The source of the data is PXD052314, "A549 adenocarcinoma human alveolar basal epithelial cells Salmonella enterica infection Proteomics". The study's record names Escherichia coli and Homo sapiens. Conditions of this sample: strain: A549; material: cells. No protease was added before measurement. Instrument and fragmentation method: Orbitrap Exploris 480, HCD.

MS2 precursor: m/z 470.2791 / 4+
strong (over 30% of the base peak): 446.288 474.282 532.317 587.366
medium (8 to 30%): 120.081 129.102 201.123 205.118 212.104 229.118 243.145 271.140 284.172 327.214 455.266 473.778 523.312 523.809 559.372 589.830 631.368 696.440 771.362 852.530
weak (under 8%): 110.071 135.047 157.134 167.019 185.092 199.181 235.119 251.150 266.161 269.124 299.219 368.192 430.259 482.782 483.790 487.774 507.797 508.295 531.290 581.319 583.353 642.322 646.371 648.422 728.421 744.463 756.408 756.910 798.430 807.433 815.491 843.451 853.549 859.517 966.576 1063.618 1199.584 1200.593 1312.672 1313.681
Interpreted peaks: y2 205.118; y4 455.266; y5 583.353; y6 696.440; y8 852.530; y9 966.576; y9 2+ 483.790; y10 1063.618; y10 2+ 532.317; y11 2+ 589.830; y12 2+ 646.371; b3 327.214; b4 474.282; b5 587.366; y10-H2O 2+ 523.312; y11-NH3 2+ 581.319; a3 299.219; a4 446.288; a5 559.372; int(LS) 201.123; int(PN) 212.104; int(ID) 229.118; int(HL) 251.150; int(KH) 266.161; int(PNG) 269.124; int(NGV) 271.140; int(PNGV) 368.192; imm. H 110.071; imm. F 120.081; y10-H2O 2+ 13C 523.809
Top hit: RGLFIIDPNGVIKHLSV
Estimated probability: 0.99
Mods: none; Elemental formula: C87H144N24O22; Monoisotopic mass: 1877.0887 Da; Intensity explained: 68%; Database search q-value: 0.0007; Organism: Homo sapiens; Precursor neutral mass: 1877.087 Da